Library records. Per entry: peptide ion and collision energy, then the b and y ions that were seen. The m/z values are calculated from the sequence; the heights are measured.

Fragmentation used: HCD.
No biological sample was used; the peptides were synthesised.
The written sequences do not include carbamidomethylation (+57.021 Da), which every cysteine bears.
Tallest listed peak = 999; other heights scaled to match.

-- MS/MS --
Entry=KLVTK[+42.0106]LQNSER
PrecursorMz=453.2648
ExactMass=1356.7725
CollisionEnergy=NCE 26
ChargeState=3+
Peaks
- '505.237','999' y4
- '612.408','819' b5
- '633.295','719' y5
- '725.492','300' b6
- '391.194','290' y3
- '746.379','230' y6
- '306.708','210' b5++
- '341.255','130' b3
- '175.119','110' y1
- '442.302','100' b4
- '509.270','70' y8++
- '304.162','60' y2
- '317.151','50' y5++
- '458.746','50' y7++
- '373.693','40' y6++
- '853.551','40' b7
- '242.186','30' b2
- '363.250','30' b6++
- '253.122','20' y4++
- '427.279','20' b7++
- '916.485','10' y7
- '1017.532','10' y8

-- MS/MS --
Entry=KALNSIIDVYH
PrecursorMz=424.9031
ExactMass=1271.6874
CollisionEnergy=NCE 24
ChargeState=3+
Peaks
- '646.320','999' y5
- '514.298','939' b5
- '533.235','699' y4
- '156.077','420' y1
- '627.382','410' b6
- '319.140','270' y2
- '323.663','210' y5++
- '418.208','170' y3
- '427.266','50' b4
- '314.195','40' b6++
- '313.223','30' b3
- '428.250','20' b8++
- '267.121','10' y4++
- '759.404','10' y6

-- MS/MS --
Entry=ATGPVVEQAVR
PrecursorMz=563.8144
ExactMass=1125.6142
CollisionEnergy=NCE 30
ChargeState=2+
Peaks
- '701.394','999' y6
- '602.326','779' y5
- '449.261','579' y8++
- '954.537','430' y9
- '477.772','300' y9++
- '800.462','280' y7
- '897.515','230' y8
- '473.283','200' y4
- '173.092','110' b2
- '175.119','100' y1
- '345.224','80' y3
- '528.296','70' y10++
- '274.187','50' y2
- '426.235','30' b5
- '525.303','20' b6
- '1055.584','20' y10
- '327.166','10' b4
- '400.735','10' y7++

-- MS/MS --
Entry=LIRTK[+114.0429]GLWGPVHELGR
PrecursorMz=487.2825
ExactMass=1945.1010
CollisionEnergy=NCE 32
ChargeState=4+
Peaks
- '432.738','999' y8++
- '611.326','839' y5
- '525.778','719' y9++
- '611.680','649' y15+++
- '573.985','569' y14+++
- '404.227','539' y7++
- '306.167','500' y5++
- '474.267','500' y4
- '864.469','450' y8
- '807.447','300' y7
- '345.224','250' y3
- '783.484','240' b6
- '710.394','210' y6
- '610.830','180' y11++
- '227.175','150' b2
- '232.140','110' y2
- '726.462','110' b5
- '383.277','100' b3
- '541.827','100' b8++
- '175.119','90' y1
- '896.568','90' b7
- '363.735','80' b5++
- '582.320','70' y10++
- '1050.548','70' y9
- '570.338','60' b9++
- '448.787','50' b7++
- '392.245','40' b6++
- '484.324','40' b4
- '355.701','30' y6++
- '860.474','30' y14++